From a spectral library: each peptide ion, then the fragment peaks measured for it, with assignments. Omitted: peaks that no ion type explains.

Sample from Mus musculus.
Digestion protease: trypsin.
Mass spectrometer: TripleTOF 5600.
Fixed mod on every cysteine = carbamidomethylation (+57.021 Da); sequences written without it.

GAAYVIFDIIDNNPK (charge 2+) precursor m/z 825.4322
136.074	65	imm(Y)
200.106	97	b3
358.203	195	y3
363.165	430	b4
376.185	97	internal IFD
462.240	389	b5
472.250	227	y4
575.314	227	b6
587.273	227	y5
700.362	324	y6
722.376	97	b7
809.415	77	a8
813.443	333	y7
816.437	163	prec-H2O++
837.419	51	b8
928.487	366	y8
950.489	271	b9
1063.568	97	b10
1075.528	924	y9
1188.626	999	y10
1287.690	324	y11
1292.658	106	b12
Probability correct: 99%

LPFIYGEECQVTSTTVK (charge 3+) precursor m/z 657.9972
120.082	77	imm(F)
358.209	345	b3
448.277	97	y4
471.297	112	b4
535.302	327	y5
636.354	999	y6
691.372	115	b6
735.422	652	y7
820.432	347	b7
846.458	103	y8-NH3
863.498	258	y8
921.475	64	a8
931.445	78	b8-H2O
949.469	579	b8
1091.500	97	b9-H2O
1237.566	174	b10
Probability correct: 99%